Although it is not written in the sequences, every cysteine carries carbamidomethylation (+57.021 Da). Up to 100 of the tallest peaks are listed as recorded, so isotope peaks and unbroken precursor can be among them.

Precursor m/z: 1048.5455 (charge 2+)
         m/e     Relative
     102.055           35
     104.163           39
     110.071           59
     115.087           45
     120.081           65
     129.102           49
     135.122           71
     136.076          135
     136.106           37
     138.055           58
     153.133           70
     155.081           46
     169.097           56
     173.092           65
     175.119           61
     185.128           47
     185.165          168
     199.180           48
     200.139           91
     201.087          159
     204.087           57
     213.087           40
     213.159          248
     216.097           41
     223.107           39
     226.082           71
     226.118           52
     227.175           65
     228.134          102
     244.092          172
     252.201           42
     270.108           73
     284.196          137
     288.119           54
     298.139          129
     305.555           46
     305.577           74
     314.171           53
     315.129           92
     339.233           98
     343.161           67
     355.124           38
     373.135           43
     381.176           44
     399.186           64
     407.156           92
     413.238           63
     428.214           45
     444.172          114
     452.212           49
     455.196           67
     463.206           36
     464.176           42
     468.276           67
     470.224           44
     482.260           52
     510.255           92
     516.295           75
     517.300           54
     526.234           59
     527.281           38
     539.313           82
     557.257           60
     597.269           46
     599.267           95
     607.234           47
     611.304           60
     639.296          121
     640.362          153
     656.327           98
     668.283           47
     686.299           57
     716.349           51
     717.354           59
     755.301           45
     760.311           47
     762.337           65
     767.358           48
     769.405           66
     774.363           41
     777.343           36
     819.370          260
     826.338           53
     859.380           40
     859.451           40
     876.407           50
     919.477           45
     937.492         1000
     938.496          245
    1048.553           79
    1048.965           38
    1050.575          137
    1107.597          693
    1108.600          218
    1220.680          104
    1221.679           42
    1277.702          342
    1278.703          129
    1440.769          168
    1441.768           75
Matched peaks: {"937.49": "y9+", "1107.60": "y11+", "1277.70": "y13+", "213.16": "b2+", "938.50": "y9+ isotope", "1108.60": "y11+ isotope", "244.09": "internal EN", "185.17": "a2+", "1440.77": "y14+", "201.09": "internal AE", "640.36": "y6+", "1050.58": "y10+", "284.20": "b3+", "136.08": "immonium Y", "298.14": "internal PAE", "1278.70": "y13+ isotope", "639.30": "b6-NH3+", "444.17": "internal AENE", "1220.68": "y12+", "228.13": "internal GIG", "339.23": "y3+", "656.33": "b6+", "599.27": "internal PAETAE", "407.16": "internal NEY", "510.26": "b5-NH3+", "315.13": "internal AEN", "539.31": "y5+", "1441.77": "y14+ isotope", "270.11": "internal AES-H2O", "226.08": "internal EN-H2O", "135.12": "y1-H2O+", "153.13": "y1+", "468.28": "y4+", "769.41": "y7+", "173.09": "internal TA", "399.19": "internal PAET", "413.24": "b4+", "169.10": "internal PA", "288.12": "internal AES", "314.17": "internal LAE", "876.41": "b8+", "185.13": "internal LA", "155.08": "internal TA-H2O", "919.48": "y9-H2O+", "428.21": "internal LAEN", "470.22": "internal PAETA", "373.14": "internal ENE", "464.18": "internal NEYG", "1221.68": "y12+ isotope", "252.20": "y2+", "216.10": "internal EN-CO", "859.38": "b8-NH3+", "355.12": "internal ENE-H2O", "527.28": "b5+", "136.11": "y1-NH3+", "102.06": "immonium E"}
Call: VLAENEYGIGLPAETAESVK(+6)
Posterior probability: 0.99
Monoisotopic mass: 2095.0780 Da
Intensity explained: 73%
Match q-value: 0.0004
Protein match: Titin (Ttn, A2ASS6)
Protein positions: 23814-23833
Residues the ladder does not order: V1-L2, P12-A13

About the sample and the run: Sample source (organism): Mus musculus. Recorded for this sample: treatment: pulsed SILAC heavy lysine diet. The peptides come from proteins digested with trypsin. Precursors were fragmented using HCD.